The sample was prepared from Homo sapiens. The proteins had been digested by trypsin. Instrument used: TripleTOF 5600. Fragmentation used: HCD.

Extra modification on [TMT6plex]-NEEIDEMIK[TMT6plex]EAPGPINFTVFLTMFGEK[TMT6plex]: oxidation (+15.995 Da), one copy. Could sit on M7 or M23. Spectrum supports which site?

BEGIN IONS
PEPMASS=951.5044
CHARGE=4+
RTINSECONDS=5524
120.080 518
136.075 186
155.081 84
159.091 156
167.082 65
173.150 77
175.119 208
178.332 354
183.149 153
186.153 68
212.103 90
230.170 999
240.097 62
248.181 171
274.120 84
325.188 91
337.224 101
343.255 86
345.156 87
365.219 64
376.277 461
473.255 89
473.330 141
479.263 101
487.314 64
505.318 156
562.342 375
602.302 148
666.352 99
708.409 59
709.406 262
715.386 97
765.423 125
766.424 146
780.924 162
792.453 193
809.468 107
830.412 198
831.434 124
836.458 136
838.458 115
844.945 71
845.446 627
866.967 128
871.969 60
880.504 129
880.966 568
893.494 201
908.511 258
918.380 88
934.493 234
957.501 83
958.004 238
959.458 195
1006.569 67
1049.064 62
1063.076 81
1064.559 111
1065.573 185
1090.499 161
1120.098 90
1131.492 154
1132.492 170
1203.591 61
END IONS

Putting the modification on M23 matches b10++ at 845.446, b11++ at 880.966 and b13++ at 958.004; putting it on M7 does not. Site = M23; peptide = [TMT6plex]-NEEIDEMIK[TMT6plex]EAPGPINFTVFLTM[Oxidation]FGEK[TMT6plex].

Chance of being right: 99%
Fragment annotation: immonium F at 120.080, int(PG) at 155.081, cleaved tag at 230.170, int(PIN) at 325.188, int(PGPI) at 365.219, y1 at 376.277, b2 at 473.255, int(PGPIN) at 479.263, y2-H2O at 487.314, y2 at 505.318, y3 at 562.342, b3 at 602.302, y4 at 709.406, b4 at 715.386, b9++ at 780.924, y5-CH4SO at 792.453, b5 at 830.412, y12-NH3++ at 831.434, b10++ at 845.446, b11-H2O++ at 871.969, b11++ at 880.966, y6-CH4SO at 893.494, y6 at 957.501, b13++ at 958.004, b6 at 959.458, y17-NH3++ at 1049.064, b15++ at 1063.076, b7 at 1090.499, b16++ at 1120.098, b8 at 1203.591